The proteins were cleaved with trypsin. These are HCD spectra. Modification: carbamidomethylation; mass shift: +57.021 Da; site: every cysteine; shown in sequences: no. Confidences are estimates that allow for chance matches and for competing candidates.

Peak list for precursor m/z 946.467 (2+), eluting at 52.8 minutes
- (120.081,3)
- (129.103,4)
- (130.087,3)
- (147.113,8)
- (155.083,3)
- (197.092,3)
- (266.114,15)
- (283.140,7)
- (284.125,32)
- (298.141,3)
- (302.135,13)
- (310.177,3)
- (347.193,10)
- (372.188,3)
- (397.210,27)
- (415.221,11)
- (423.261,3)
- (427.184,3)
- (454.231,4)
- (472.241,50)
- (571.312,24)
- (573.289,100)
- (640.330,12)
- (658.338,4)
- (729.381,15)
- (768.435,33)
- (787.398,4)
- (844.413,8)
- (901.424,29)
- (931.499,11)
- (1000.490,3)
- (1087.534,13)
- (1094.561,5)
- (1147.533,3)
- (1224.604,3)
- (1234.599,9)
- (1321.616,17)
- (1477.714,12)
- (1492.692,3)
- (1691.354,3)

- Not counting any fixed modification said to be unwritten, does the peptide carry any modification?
  Yes, the peptide has acetylation on the N-terminus.

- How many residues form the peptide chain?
  It contains 19 residues.

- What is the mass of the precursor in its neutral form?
  Using (m/z − 1.00728) × 2, the mass is 1890.919 Da.

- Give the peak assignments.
  - 120.081: immonium F
- 129.103: y1-H2O+
- 130.087: y1-NH3+
- 147.113: y1+
- 197.092: b2-H2O+
- 284.125: b3-H2O+
- 298.141: internal PEA
- 302.135: b3+
- 347.193: y3+
- 397.210: b4-H2O+
- 415.221: b4+
- 427.184: internal PEAE
- 454.231: b5-H2O+
- 472.241: b5+
- 571.312: b6+
- 573.289: y5+
- 640.330: b7-H2O+
- 658.338: b7+
- 729.381: y7+
- 787.398: b8-H2O+
- 844.413: y8+
- 901.424: y9+
- 1000.490: y10+
- 1087.534: y11+
- 1234.599: y12+
- 1321.616: y13+
- 1477.714: y15+

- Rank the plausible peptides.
  - (ac)-ATSIGVSFSVGDGVPEAEK 99%

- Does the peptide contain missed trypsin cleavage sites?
  No.